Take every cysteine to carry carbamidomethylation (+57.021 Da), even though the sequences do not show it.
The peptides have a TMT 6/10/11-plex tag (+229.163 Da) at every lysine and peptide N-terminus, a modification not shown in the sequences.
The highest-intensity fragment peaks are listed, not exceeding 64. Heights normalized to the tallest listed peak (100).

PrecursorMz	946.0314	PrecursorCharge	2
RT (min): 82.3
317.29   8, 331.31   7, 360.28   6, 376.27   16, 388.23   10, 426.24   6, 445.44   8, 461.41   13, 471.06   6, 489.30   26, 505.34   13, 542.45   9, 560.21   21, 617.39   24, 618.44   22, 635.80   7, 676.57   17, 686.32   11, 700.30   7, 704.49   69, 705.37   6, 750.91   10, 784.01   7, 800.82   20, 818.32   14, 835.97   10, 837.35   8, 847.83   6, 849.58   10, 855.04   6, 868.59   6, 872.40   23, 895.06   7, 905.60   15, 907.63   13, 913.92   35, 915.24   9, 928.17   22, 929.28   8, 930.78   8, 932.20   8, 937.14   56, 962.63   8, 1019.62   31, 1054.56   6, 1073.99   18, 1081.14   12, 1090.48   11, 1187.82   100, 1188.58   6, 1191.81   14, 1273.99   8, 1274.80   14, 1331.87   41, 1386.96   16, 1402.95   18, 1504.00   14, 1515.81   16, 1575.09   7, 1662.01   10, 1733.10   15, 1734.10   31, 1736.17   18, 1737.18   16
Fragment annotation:
376.27	y1
505.34	y2
818.32	y5
905.60	y6
962.63	y7
1019.62	y8
1090.48	y9
1187.82	y10
1274.80	y11
1331.87	y12
1402.95	y13
1504.00	y14
1575.09	y15
317.29	b1
388.23	b2
489.30	b3
560.21	b4
617.39	b5
704.49	b6
872.40	b8
1386.96	b14
1515.81	b15
542.45	b4-H2O
686.32	b6-H2O
360.28	a2
461.41	a3
676.57	a6
937.14	prec-H2O 2+
705.37	b6 isotope
Suggested sequence: SATAGSPAGGSSLLEK
P(correct): 0.99
Calculated mass: 1890.0464 Da
Error: +1.0 ppm
Intensity explained: 61%
Bond coverage: 13 of 15
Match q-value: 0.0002
Measured neutral mass: 1890.048 Da

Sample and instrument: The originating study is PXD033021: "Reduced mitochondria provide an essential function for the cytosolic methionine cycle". The sample originates from Paratrimastix pyriformis. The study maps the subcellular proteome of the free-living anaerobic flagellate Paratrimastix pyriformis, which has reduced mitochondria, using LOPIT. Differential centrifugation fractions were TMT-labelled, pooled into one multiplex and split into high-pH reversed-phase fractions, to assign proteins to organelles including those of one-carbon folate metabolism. Recorded for this sample: material: cells; tmt channels: differential centrifugation subcellular fractions (LOPIT). Enzyme: trypsin. Instrument and fragmentation method: Orbitrap Fusion, CID. MS2 resolution: low (0.5 m/z tolerance).